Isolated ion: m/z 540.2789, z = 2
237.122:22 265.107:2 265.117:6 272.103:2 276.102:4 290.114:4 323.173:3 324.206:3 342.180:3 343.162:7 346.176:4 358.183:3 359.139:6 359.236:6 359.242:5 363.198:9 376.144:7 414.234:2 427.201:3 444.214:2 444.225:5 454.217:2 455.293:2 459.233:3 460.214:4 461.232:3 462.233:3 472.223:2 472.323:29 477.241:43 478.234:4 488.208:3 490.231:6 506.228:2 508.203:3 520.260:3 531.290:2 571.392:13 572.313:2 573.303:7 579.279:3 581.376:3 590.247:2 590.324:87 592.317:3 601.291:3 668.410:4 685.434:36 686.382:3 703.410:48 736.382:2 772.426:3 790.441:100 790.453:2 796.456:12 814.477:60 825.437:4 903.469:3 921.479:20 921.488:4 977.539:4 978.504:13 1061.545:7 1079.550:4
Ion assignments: [(790.441, "y7"), (590.324, "y5"), (703.410, "y6"), (477.241, "y4"), (921.479, "y8"), (978.504, "y9"), (363.198, "y3"), (573.303, "y5-NH3"), (490.231, "b5"), (359.139, "b4-H2O"), (290.114, "b3"), (460.214, "y4-NH3"), (1079.550, "precursor"), (276.102, "int. GMS"), (462.233, "a5"), (772.426, "y7-H2O"), (459.233, "y4-H2O"), (686.382, "y6-NH3"), (903.469, "y8-H2O"), (472.223, "b5-H2O"), (572.313, "y5-H2O"), (272.103, "b3-H2O")]
Rank 1: TGMSLLNSTR [99%]
PTMs: none | Elemental formula: C43H78N14O16S | Matched intensity: 56% | Backbone bonds with an ion: 7 of 9 | Protein match: Elongation factor G (fusA, B8H414) | Protein's organism: Caulobacter vibrioides | Observed mass: 1078.543 Da | Peptide ends: one end was not made by the enzyme

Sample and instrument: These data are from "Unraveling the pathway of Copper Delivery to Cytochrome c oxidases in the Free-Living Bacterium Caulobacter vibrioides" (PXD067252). Taxon: Caulobacter vibrioides NA1000. Protease: trypsin. Note that the instrument was timsTOF Pro.